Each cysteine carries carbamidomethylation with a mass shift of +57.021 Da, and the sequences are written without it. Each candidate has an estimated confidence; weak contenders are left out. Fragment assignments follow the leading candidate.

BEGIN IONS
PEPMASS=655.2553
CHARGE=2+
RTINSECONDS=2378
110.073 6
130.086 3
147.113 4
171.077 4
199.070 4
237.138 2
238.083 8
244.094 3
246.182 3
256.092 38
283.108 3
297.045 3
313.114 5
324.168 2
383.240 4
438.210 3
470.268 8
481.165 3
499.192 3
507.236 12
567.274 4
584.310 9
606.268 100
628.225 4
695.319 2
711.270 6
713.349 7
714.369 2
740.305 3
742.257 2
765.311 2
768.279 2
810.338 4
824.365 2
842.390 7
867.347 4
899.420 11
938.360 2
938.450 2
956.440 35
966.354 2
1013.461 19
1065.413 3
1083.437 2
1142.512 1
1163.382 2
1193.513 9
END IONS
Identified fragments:
ion	m/z
y1 +K	147.113
y2 +V	246.182
y3 +H	383.240
y4 +S	470.268
y5 +N	584.310
y6 +E	713.349
y7 +E	842.390
y8 +G	899.420
y9 +G	956.440
y10 +G	1013.461
y10++	507.236
y11 +E	1142.512
b2 +S[Phospho]E	297.045
b11	1163.382
y1-NH3	130.086
y9-H2O	938.450
b2-H3PO4	199.070
b3-H3PO4	256.092
b4-H3PO4	313.114
b7-H3PO4	628.225
b8-H3PO4	742.257
b10-H3PO4	966.354
b11-H3PO4	1065.413
precursor-H3PO4++	606.268
internal-EN	244.094
internal-SHV	324.168
internal-NSHV	438.210
immonium H	110.073
Top hit: S[Phospho]EGGGEENSHVK
Confidence in the match: near certain
Competing matches: nothing close
Calculated monoisotopic mass: 1308.4983 Da
Precursor error: -1.7 ppm
Share of listed intensity explained: 82%
Source protein: Methyl-CpG-binding domain-containing protein 11 (MBD11, Q9LW00)
Precursor neutral mass: 1308.496 Da

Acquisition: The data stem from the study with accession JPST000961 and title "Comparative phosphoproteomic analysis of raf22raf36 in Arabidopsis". In terms of species, the sample is from Arabidopsis thaliana. Proteins were subjected to digestion with trypsin. Run on TripleTOF 5600.